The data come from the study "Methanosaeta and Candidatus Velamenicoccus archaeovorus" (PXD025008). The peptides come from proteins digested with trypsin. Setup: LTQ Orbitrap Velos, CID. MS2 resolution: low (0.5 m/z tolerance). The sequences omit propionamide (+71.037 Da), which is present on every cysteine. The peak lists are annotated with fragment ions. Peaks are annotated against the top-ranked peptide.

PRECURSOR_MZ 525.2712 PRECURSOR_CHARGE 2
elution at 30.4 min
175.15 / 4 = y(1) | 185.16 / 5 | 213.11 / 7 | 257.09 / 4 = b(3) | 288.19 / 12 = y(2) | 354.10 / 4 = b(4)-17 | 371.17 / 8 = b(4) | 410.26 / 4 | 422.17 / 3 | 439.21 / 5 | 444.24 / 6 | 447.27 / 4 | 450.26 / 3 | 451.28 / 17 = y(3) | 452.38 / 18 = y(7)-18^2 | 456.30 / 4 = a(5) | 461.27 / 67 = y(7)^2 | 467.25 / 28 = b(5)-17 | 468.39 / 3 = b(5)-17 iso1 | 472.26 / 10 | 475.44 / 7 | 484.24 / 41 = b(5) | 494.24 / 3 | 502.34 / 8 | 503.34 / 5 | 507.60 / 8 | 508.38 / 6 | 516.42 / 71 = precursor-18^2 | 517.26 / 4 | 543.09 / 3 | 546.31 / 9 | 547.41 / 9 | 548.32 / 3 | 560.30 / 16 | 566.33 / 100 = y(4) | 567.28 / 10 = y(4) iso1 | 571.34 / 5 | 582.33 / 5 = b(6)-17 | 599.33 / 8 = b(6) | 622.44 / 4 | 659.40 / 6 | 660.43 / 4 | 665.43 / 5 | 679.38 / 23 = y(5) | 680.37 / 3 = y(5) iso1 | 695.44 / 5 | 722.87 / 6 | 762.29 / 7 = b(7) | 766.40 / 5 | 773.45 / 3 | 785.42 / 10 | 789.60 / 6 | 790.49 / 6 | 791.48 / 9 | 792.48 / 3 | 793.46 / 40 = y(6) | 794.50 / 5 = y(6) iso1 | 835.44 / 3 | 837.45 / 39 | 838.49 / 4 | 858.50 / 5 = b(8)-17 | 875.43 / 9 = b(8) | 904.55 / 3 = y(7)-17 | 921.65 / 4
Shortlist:
* GAQNIDYLR, 99%
Modified residues: none; Error: -2.2 ppm; Intensity explained: 66%; Cleavages seen: 7 of 8; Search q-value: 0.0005